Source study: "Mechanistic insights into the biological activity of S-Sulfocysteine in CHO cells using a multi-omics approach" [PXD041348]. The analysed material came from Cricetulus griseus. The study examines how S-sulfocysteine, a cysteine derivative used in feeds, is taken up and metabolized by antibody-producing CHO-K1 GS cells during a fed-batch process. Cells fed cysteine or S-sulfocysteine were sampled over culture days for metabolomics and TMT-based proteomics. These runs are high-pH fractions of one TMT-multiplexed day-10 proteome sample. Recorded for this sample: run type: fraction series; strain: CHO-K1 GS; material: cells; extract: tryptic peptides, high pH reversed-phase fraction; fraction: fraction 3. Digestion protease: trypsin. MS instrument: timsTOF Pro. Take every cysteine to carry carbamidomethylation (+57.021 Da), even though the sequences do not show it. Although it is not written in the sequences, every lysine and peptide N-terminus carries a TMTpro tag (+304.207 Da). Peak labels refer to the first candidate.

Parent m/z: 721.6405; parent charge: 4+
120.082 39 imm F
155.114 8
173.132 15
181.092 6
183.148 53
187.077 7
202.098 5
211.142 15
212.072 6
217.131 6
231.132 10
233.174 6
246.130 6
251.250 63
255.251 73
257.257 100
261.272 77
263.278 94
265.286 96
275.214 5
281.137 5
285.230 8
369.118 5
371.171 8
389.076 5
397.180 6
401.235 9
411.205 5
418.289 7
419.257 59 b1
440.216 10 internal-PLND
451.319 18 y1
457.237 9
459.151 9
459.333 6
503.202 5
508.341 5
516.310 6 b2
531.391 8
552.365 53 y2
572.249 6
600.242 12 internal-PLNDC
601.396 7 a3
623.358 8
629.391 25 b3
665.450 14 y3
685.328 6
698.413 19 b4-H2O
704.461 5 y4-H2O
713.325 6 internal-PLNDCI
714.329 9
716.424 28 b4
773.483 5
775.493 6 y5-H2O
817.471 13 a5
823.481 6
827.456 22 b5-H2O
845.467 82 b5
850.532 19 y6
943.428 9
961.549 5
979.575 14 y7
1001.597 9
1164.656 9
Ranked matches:
  NPLSEPLNDCIFTVEGAGLTK | 0.99
Mods: only the fixed ones
Error: -0.6 ppm
Intensity explained: 36%
Backbone bonds with an ion: 10 of 20
From protein: Protein-glutamine gamma-glutamyltransferase 2 (Tgm2, G3GXZ0)
Position in protein: 610-630
Species: Cricetulus griseus